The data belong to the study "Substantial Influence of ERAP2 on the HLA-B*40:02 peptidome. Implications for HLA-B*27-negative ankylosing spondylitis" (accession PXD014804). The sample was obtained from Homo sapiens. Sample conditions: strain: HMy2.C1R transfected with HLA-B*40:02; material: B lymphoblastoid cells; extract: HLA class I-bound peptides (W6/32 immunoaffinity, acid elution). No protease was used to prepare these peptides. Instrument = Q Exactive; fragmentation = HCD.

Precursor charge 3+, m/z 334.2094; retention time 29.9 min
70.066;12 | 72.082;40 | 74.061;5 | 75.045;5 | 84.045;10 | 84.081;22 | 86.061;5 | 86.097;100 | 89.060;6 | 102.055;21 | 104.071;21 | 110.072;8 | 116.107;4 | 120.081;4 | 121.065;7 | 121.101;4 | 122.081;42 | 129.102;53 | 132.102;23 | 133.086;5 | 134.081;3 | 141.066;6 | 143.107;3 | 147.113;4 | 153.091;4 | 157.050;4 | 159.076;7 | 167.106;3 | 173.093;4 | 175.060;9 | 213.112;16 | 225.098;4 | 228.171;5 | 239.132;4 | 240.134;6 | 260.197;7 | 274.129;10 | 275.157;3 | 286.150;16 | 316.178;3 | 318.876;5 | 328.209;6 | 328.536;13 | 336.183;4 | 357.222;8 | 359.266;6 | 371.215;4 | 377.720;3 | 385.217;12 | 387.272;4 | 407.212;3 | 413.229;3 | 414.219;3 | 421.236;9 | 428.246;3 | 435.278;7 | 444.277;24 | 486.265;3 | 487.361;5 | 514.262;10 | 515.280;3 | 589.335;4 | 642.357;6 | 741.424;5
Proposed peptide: REVEKVKL
Match confidence: 99%
Competing matches: none
Modifications: none; Elemental formula: C44H81N13O13; Mass error: -1.3 ppm; Share of listed intensity explained: 47%; Bond coverage: 6 of 7; Organism: Homo sapiens; Observed mass: 999.606 Da
Fragment assignments: y_1 (132.102) | y_2 (260.197) | y_3 (359.266) | y_4 (487.361) | b_2 (286.150) | b_3 (385.217) | b_4 (514.262) | b_5 (642.357) | b_6 (741.424) | b_6++ (371.215) | a_3 (357.222) | a_4 (486.265) | precursor-H2O+++ (328.209) | precursor-NH3+++ (328.536) | V immonium (72.082) | E-H2O immonium (84.045) | K-NH3 immonium (84.081) | L/I immonium (86.097) | E immonium (102.055)